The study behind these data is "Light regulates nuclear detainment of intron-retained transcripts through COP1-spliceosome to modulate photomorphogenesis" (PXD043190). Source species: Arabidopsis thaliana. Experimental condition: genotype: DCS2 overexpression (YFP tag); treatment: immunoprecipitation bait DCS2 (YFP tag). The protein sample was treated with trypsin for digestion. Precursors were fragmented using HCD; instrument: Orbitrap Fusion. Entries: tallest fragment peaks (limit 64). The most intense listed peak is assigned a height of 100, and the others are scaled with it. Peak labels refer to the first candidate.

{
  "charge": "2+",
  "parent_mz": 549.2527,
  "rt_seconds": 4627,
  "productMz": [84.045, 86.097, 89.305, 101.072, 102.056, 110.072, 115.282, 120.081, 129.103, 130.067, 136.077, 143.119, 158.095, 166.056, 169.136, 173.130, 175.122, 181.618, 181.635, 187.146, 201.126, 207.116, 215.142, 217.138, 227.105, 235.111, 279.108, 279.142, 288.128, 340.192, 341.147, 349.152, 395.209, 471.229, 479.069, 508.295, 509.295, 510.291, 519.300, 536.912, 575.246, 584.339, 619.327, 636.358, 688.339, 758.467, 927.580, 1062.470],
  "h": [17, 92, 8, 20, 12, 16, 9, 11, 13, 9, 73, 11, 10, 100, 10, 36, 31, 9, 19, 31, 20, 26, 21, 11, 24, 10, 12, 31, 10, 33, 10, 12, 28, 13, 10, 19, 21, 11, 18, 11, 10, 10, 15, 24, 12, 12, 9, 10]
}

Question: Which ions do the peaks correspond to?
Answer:
- y1 +M[Oxidation], 166.056
- y2 +I, 279.142
- b2 +YA, 235.111
- b3 +N, 349.152
- b6 +PEI, 688.339
- y2-CH4SO, 215.142
- a2, 207.116
- int. PEI, 340.192
- immonium E-H2O, 84.045
- immonium L/I, 86.097
- immonium E, 102.056
- immonium Y, 136.077

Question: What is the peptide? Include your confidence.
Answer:
1. YANPEIMIM[Oxidation] (0.99)

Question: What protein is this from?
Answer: Beta-glucosidase 21 (BGLU21, Q9C525), residues 409 to 417 (other genes whose proteins hold it: 7).

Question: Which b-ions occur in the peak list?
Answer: b2, b3 and b6.

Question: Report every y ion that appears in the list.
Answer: y1 and y2.